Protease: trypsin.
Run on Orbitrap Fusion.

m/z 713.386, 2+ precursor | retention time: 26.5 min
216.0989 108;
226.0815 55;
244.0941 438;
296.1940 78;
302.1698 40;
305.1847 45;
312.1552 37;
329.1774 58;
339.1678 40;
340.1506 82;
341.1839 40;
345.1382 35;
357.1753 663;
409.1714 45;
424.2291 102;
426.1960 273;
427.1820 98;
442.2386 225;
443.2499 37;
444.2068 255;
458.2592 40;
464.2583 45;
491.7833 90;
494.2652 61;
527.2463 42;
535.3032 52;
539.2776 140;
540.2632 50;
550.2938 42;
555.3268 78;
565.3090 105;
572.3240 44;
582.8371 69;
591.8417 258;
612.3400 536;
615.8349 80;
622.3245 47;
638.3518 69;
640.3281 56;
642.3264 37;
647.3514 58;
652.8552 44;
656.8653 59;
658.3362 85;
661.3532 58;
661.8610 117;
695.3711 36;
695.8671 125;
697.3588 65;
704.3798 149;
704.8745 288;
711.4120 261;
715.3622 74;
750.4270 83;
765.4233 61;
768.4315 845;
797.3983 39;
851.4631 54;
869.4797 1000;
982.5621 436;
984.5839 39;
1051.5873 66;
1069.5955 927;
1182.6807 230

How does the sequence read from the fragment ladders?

Converting the precursor at m/z 713.386 (2+) to neutral mass gives 1424.757 Da.

y ladder as read from the C-terminus, with water plus a proton (19.018) as the base:
y(n) 305.1847: +286.1669 = a stretch of undetermined residues
y(n) 442.2386: +137.0539 = H
y(n) 555.3268: +113.0882 = L/I
y(n) 612.3400: +57.0132 = G
y(n) 711.4120: +99.0720 = V
y(n) 768.4315: +57.0195 = G
y(n) 869.4797: +101.0482 = T
y(n) 982.5621: +113.0824 = L/I
y(n) 1069.5955: +87.0334 = S
y(n) 1182.6807: +113.0852 = L/I
Remainder from the last y ion to MH+: 243.08 = perhaps D + Q, or E + N, or G + W (order unknown)

b series read N-terminus first; origin at a proton (1.007):
b2 244.0941: +243.0868 = perhaps D + Q, or E + N, or G + W (order unknown)
b3 357.1753: +113.0812 = L/I
b4 444.2068: +87.0315 = S
b6 658.3362: +214.1294 = perhaps L/I + T (order unknown)
b7 715.3622: +57.0260 = G

These steps get as far as <gap 243.0868>LSLTGVGLH<gap 286.1669>, leaving the gaps open. Mass does not tell L from I, so L stands for either.

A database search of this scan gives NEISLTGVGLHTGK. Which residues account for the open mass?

Gap 243.0868 -> NE (243.086)
Gap 286.1669 -> TGK (286.164)
Peptide mass: 1424.762 Da (calculated).

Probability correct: 99%
Peak labels:
* 216.0989 = a2
* 226.0815 = b2-18
* 244.0941 = b2
* 302.1698 = internal SLT
* 305.1847 = y3
* 329.1774 = a3
* 339.1678 = b3-18
* 340.1506 = b3-17
* 357.1753 = b3
* 424.2291 = y4-18
* 426.1960 = b4-18
* 427.1820 = b4-17
* 442.2386 = y4
* 443.2499 = internal EISL
* 444.2068 = b4
* 491.7833 = y10^2+
* 535.3032 = y11^2+
* 539.2776 = b5-18
* 540.2632 = b5-17
* 555.3268 = y5
* 582.8371 = y12-18^2+
* 591.8417 = y12^2+
* 612.3400 = y6
* 640.3281 = b13^2+
* 647.3514 = y13-18^2+
* 658.3362 = b6
* 704.3798 = precursor-18^2+
* 704.8745 = precursor-17^2+
* 711.4120 = y7
* 715.3622 = b7
* 750.4270 = y8-18
* 768.4315 = y8
* 797.3983 = b8-17
* 851.4631 = y9-18
* 869.4797 = y9
* 982.5621 = y10
* 1051.5873 = y11-18
* 1069.5955 = y11
* 1182.6807 = y12